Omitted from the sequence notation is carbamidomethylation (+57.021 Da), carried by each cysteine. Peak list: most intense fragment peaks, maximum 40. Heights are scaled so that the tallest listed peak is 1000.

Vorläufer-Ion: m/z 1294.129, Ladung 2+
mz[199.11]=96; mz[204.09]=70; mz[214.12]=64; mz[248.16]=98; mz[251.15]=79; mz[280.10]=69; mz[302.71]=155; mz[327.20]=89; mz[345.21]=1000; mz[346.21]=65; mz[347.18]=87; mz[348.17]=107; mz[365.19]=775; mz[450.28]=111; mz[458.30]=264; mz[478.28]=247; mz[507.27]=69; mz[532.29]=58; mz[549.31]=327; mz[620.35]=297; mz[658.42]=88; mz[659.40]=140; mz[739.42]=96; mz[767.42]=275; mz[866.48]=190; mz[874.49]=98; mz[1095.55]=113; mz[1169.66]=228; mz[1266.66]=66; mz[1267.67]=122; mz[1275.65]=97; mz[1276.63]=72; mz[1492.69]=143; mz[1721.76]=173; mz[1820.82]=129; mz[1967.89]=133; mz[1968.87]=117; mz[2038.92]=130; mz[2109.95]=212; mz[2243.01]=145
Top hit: LNHLAAFVNDGCSAQDSESLLPTK
Certainty: firm, 99%
Alternative assignments: n/a
Monoisotopic mass: 2586.2384 Da
Share of listed intensity explained: 83%
Bond coverage: 13 of 23
Source protein: Transmembrane protein (CELE_W05F2.3, Q9TYT8)
Protein positions: 183-206
Precursor neutral mass: 2586.243 Da
Order not shown by the fragments: L1-H3, N9-D10, G11-C12, S13-D16, S17-E18, S19-L20, T23-K24
Fragment matches: 199.11 internal PT, 214.12 internal VN, 248.16 y2, 251.15 internal HL, 327.20 y3-H2O, 345.21 y3, 347.18 b3-H2O, 348.17 b3-NH3, 365.19 b3, 450.28 a4, 458.30 y4, 478.28 b4, 532.29 b5-NH3, 549.31 b5, 620.35 b6, 658.42 y6, 739.42 a7, 767.42 b7, 866.48 b8, 874.49 y8, 1095.55 b10, 1275.65 y12, 1492.69 y14, 1721.76 y16, 1820.82 y17, 1967.89 y18, 2038.92 y19, 2109.95 y20, 2243.01 b21

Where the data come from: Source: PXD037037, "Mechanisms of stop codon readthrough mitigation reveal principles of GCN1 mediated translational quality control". The study covers Caenorhabditis elegans and Homo sapiens. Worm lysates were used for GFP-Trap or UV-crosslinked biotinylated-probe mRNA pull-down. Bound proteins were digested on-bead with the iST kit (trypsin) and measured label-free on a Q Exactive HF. Enzymatic digestion was performed using trypsin. Spectra from Q Exactive HF, fragmentation method HCD.